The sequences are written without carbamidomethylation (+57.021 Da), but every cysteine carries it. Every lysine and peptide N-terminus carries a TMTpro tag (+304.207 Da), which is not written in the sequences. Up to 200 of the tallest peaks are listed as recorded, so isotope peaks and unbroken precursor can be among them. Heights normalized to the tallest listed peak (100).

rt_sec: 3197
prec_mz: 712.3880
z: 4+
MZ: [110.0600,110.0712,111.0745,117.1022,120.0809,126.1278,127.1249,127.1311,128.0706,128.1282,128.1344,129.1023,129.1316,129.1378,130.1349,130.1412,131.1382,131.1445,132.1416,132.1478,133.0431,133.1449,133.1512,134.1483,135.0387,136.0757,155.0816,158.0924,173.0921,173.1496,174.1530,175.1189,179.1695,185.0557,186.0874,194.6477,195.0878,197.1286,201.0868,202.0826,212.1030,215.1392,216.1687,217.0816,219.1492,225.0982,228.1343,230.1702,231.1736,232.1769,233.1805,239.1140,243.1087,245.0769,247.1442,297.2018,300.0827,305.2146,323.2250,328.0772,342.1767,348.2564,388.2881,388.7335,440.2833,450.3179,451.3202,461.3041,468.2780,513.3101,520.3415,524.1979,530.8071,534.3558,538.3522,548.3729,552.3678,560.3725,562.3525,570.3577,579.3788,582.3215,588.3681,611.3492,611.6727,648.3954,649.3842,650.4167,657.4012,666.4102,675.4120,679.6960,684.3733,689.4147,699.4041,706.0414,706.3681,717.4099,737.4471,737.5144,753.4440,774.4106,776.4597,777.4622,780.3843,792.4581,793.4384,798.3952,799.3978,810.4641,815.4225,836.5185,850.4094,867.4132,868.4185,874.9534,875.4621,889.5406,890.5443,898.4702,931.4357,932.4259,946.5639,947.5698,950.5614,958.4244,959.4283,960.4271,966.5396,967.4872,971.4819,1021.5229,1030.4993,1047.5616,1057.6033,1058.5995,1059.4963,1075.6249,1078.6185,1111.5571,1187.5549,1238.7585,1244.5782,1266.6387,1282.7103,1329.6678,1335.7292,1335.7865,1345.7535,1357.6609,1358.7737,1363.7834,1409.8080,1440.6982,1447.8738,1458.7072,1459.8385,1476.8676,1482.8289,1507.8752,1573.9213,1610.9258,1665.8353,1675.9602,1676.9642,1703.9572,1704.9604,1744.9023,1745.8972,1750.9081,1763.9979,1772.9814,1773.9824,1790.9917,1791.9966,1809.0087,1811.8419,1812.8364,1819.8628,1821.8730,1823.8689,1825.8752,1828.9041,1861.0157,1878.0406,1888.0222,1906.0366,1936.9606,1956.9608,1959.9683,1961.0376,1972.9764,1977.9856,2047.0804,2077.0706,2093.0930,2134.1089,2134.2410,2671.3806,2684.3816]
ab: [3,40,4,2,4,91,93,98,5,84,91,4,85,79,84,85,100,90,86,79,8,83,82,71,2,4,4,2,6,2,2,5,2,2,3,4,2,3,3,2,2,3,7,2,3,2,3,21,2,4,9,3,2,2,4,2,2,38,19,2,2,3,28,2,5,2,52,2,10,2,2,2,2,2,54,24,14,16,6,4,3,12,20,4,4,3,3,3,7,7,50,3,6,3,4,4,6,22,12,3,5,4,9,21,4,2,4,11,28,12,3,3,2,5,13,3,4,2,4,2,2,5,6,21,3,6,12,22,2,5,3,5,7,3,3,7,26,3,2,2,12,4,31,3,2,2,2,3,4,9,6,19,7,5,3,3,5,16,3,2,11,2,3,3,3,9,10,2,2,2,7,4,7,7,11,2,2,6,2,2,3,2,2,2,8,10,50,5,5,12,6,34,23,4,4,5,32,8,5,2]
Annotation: 451.3202 [y1 +K], 552.3678 [y2 +T], 666.4102 [y3 +N], 753.4440 [y4 +S], 810.4641 [y5 +G], 737.5144 [b1 +K], 1363.7834 [b6], 1476.8676 [b7 +I], 1573.9213 [b8 +P], 1791.9966 [b10 +MS], 1906.0366 [b11 +N], 679.6960 [b12³⁺ +M], 1047.5616 [b13²⁺ +G], 534.3558 [y2-H2O], 648.3954 [y3-H2O], 649.3842 [y3-NH3], 792.4581 [y5-H2O], 793.4384 [y5-NH3], 798.3952 [y12-NH3²⁺], 1459.8385 [b7-NH3], 1773.9824 [b10-H2O], 1888.0222 [b11-H2O], 2077.0706 [b13-NH3], 1335.7865 [a6], 1763.9979 [a10], 1878.0406 [a11], 305.2146 [cleaved tag], 126.1278 [reporter ion], 127.1249 [reporter ion], 127.1311 [reporter ion], 128.1282 [reporter ion], 128.1344 [reporter ion], 129.1316 [reporter ion], 129.1378 [reporter ion], 130.1349 [reporter ion], 130.1412 [reporter ion], 131.1382 [reporter ion], 131.1445 [reporter ion], 132.1416 [reporter ion], 132.1478 [reporter ion], 133.1449 [reporter ion], 133.1512 [reporter ion], 134.1483 [reporter ion]
Peptide call: KPDREEIPMSNMGSNTK
P(correct): 99%
Lower-ranked matches: none
Formula: C102[13C]21H207N27[15N]6O38S2; Mass error: -0.7 ppm; Explained intensity: 61%; Cleavages seen: 11 of 16; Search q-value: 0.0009; Species: Rattus norvegicus
Likely interfering peptide: YNTDCVQGLTHSK/3 at m/z 711.04, with 538.3522 [y2], 582.3215 [b2], 675.4120 [y3], 776.4597 [y4], 889.5406 [y5], 946.5639 [y6], 958.4244 [b5]

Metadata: The sample was sourced from Rattus norvegicus. Sample details: material: hippocampus; time: young adult (8 weeks old at start); tmt mix: ethanol gavage and water gavage rats; fraction: 5. enzyme=trypsin. Instrument used: Q Exactive HF.